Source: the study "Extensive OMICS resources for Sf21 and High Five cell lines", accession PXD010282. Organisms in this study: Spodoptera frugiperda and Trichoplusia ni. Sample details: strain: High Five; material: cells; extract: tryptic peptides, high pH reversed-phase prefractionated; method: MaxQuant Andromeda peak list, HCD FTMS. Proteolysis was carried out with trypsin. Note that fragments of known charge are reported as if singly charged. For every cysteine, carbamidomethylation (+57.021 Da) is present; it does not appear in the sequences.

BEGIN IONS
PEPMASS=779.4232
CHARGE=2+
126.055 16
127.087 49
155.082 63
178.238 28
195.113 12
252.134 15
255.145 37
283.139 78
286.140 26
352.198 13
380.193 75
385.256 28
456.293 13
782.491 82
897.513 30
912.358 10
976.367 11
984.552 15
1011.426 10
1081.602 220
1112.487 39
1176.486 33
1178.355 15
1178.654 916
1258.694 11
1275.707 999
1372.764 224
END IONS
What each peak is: {"127.087": "int GP-CO", "155.082": "int GP", "195.113": "int PP", "252.134": "int GPP", "255.145": "a4", "283.139": "b4", "352.198": "a5", "380.193": "b5", "385.256": "y3", "456.293": "y4", "782.491": "y8", "897.513": "y9", "984.552": "y10", "1081.602": "y11", "1178.654": "y12", "1275.707": "y13", "1372.764": "y14"}
Candidate sequences:
* GAGPPPPSDALAAAPLR - near certain
Theoretical neutral mass: 1556.8311 Da; Precursor mass error: +0.5 ppm; Backbone bonds with an ion: 9 of 16; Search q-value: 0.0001; Protein match: Uncharacterized protein LOC113491934 (LOC113491934, A0A7E5V9J2)